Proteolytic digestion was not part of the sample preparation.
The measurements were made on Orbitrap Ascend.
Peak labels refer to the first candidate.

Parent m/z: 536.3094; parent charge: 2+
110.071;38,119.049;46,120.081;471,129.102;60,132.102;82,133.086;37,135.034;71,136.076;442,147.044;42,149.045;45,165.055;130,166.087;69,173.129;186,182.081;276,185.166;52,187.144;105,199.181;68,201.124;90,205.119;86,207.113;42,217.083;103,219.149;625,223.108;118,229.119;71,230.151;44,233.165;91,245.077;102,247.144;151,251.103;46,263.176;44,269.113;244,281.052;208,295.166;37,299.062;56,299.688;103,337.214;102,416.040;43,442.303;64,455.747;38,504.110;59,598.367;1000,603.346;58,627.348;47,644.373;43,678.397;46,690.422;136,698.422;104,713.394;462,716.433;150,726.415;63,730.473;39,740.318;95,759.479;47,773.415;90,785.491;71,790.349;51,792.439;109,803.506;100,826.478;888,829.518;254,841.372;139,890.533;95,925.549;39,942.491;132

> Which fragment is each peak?
y1 182.081, y2 269.113, b2 230.151, b4 442.303, b6 690.422, b7 803.506, b8 890.533, y2-H2O 251.103, b5-H2O^2 263.176, b7-H2O 785.491, F immonium 120.081, Y immonium 136.076

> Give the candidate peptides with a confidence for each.
TKVLTFISY
Estimated confidence: 0.99
Further peaks fit a co-eluting peptide: FVIDPVRNL [z=2] - y1 132.102, b2 247.144, y5 598.367, y6 713.394, y7 826.478, y8 925.549